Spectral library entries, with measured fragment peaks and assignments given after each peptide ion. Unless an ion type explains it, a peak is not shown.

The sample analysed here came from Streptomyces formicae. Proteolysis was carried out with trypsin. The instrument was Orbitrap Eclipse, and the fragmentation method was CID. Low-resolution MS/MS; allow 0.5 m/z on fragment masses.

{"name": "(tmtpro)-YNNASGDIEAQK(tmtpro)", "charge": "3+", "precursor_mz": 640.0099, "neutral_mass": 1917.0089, "msms": [[390.25, 7, "y4²⁺"], [451.30, 100, "y1"], [452.29, 27, "y1+i"], [513.76, 13, "b7²⁺"], [570.28, 51, "b8²⁺"], [579.40, 52, "y2"], [580.30, 20, "y2+i"], [625.75, 9, "b9-H2O²⁺"], [650.40, 28, "y3"], [651.27, 9, "y3+i"], [670.32, 39, "b10²⁺"], [734.86, 37, "b11²⁺"], [762.43, 6, "y4-NH3"], [767.37, 22, "b4"], [768.39, 9, "b4+i"], [779.46, 21, "y4"], [780.39, 11, "y4+i"], [854.43, 10, "b5"], [1026.43, 27, "b7"], [1139.55, 14, "b8"]]}
Confidence: near certain

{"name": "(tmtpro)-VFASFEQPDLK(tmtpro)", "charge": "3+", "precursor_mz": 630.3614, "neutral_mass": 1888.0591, "msms": [[388.69, 100, "y4²⁺"], [419.77, 12, "b5-H2O²⁺"], [428.69, 4, "b5²⁺"], [451.28, 61, "y1"], [452.28, 8, "y1+i"], [452.74, 10, "y5²⁺"], [493.19, 40, "b6²⁺"], [517.28, 72, "y6²⁺"], [548.25, 6, "b7-H2O²⁺"], [557.21, 15, "b7²⁺"], [564.45, 10, "y2"], [605.87, 4, "b8²⁺"], [663.31, 13, "b9²⁺"], [679.43, 11, "y3"], [680.41, 5, "y3+i"], [691.32, 4, "b4-H2O"], [709.44, 10, "b4"], [720.06, 47, "b10²⁺"], [776.47, 74, "y4"], [777.48, 15, "y4+i"], [856.46, 16, "b5"], [985.62, 7, "b6"], [1113.59, 62, "b7"], [1114.56, 22, "b7+i"]]}
Confidence: near certain